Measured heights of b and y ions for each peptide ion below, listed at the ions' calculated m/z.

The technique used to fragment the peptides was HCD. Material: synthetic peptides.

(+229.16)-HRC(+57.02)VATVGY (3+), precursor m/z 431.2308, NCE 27
(182.081,410) y1,(239.103,290) y2,(391.718,30) b4++,(427.237,100) b5++
(477.761,750) b6++,(527.295,470) b7++,(555.806,1000) b8++,(954.514,60) b6

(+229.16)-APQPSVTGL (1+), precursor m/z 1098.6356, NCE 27
(301.207,340) b1,(389.239,10) y4,(398.260,40) b2,(526.319,770) b3
(573.324,600) y6,(623.371,20) b4,(701.383,20) y7,(710.403,150) b5
(798.436,1000) y8,(809.472,390) b6,(910.520,240) b7,(967.541,90) b8

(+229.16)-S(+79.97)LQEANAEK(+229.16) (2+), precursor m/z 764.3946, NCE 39
(376.276,1000) y1,(397.169,330) b1,(505.318,390) y2,(576.355,420) y3
(638.311,90) b3,(690.398,310) y4,(761.435,350) y5,(767.354,70) b4
(838.391,30) b5,(890.478,240) y6,(1018.537,110) y7,(1131.621,80) y8

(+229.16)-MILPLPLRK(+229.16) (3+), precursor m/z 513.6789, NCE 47
(266.692,20) y2++,(361.211,690) b1,(371.760,60) y4++,(376.276,420) y1
(428.303,10) y5++,(474.295,1000) b2,(476.829,120) y6++,(532.377,20) y2
(533.371,40) y7++,(587.379,880) b3,(589.913,30) y8++,(684.432,40) b4
(742.514,80) y4,(797.516,90) b5,(855.598,20) y5,(952.651,190) y6
(1007.652,10) b7,(1065.735,30) y7,(1178.819,10) y8

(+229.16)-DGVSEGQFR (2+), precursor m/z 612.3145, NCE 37
(175.119,810) y1,(322.187,100) y2,(345.197,520) b1,(402.219,220) b2
(450.246,30) y3,(501.287,490) b3,(507.267,670) y4,(588.319,400) b4
(636.310,90) y5,(717.362,560) b5,(723.342,270) y6,(774.383,370) b6
(822.410,80) y7,(879.432,1000) y8,(902.442,640) b7,(1049.510,210) b8

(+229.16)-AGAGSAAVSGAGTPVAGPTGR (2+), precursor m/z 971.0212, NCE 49
(175.119,390) y1,(232.140,150) y2,(301.207,750) b1,(333.188,30) y3
(358.229,710) b2,(429.266,450) b3,(430.241,110) y4,(456.749,20) y10++
(486.287,530) b4,(487.262,210) y5,(558.299,150) y6,(573.319,920) b5
(644.357,1000) b6,(657.368,20) y7,(715.394,940) b7,(754.421,180) y8
(814.462,230) b8,(855.468,20) y9,(901.494,80) b9,(912.490,30) y10
(958.516,100) b10,(983.527,30) y11,(1029.553,40) b11,(1040.548,30) y12
(1086.574,60) b12,(1127.580,40) y13

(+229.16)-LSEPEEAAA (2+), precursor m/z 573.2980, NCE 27
(161.092,442) y2,(232.129,116) y3,(343.254,47) b1,(361.172,23) y4
(430.286,47) b2,(559.329,1000) b3,(656.382,70) b4,(785.424,698) b5
(914.467,791) b6,(985.504,605) b7

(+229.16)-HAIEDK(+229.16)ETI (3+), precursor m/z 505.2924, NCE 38
(132.102,120) y1,(184.118,90) b1++,(219.637,150) b2++,(233.150,140) y2
(276.179,90) b3++,(340.700,130) b4++,(367.229,510) b1,(398.214,190) b5++
(438.266,1000) b2,(551.350,190) b3,(576.843,230) b6++,(641.364,250) b7++
(680.393,40) b4,(691.888,50) b8++,(719.450,70) y4,(795.420,100) b5
(834.477,90) y5,(963.520,80) y6

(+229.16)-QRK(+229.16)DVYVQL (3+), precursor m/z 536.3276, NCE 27
(132.102,333) y1,(260.160,259) y2,(359.229,74) y3,(436.298,74) b3++
(493.811,1000) b4++,(543.345,259) b5++,(621.361,74) y5,(624.877,370) b6++
(625.377,259) y8++,(674.411,815) b7++,(738.440,703) b8++

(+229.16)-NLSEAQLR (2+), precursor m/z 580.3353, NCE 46
(175.119,1000) y1,(288.203,150) y2,(344.213,730) b1,(416.262,60) y3
(457.297,440) b2,(487.299,410) y4,(544.329,460) b3,(616.341,70) y5
(673.372,1000) b4,(703.373,140) y6,(744.409,370) b5,(816.457,110) y7
(872.468,110) b6

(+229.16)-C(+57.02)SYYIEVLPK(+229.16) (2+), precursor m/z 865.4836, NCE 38
(376.276,150) y1,(390.201,160) b1,(473.328,1000) y2,(477.233,160) b2
(586.413,160) y3,(640.296,240) b3,(685.481,60) y4,(803.360,320) b4
(814.524,70) y5,(916.444,170) b5,(927.608,40) y6,(1045.486,340) b6
(1090.671,20) y7,(1144.555,180) b7,(1257.639,80) b8